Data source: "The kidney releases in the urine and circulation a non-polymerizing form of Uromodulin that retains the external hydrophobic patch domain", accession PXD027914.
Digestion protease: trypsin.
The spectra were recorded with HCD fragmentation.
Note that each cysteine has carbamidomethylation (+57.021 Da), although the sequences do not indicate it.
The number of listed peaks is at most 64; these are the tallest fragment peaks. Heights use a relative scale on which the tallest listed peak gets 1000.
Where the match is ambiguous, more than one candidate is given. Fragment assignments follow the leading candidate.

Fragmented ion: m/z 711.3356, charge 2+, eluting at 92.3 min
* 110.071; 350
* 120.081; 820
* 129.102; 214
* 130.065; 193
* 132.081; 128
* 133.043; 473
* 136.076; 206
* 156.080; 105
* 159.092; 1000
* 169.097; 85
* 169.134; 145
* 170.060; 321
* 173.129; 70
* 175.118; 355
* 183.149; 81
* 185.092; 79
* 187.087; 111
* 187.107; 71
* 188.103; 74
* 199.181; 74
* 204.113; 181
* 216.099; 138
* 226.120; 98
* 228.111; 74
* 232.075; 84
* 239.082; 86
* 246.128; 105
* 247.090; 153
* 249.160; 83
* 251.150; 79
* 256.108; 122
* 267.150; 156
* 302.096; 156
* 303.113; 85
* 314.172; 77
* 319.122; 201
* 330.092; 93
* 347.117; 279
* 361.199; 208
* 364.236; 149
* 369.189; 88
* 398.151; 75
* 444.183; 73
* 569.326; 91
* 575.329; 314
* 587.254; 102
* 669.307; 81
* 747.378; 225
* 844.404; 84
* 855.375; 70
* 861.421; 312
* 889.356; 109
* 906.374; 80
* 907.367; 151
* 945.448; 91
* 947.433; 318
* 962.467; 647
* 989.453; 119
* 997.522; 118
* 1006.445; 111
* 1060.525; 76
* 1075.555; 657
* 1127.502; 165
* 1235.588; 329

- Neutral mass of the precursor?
  Result 1420.657 Da; calc: (m/z − 1.00728) × 2.

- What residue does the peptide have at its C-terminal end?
  Arginine (R).

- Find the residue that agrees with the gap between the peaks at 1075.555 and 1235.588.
  Delta = 160.033; match: cysteine (C) with carbamidomethylation (residue mass 160.031).

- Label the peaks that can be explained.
  immonium C(cam) 133.043
immonium W 159.092
y1 175.118
a2 319.122
b2 347.117
y2 361.199
y4 575.329
y6 747.378
y7 861.421
y8-17 945.448
y8 962.467
y9 1075.555
y10 1235.588

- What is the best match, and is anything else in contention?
  WCLTNGDTLWR (0.99)

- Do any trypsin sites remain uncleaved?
  None were missed.

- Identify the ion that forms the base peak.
  The signal at m/z 159.092 is annotated immonium W: the immonium ion of tryptophan.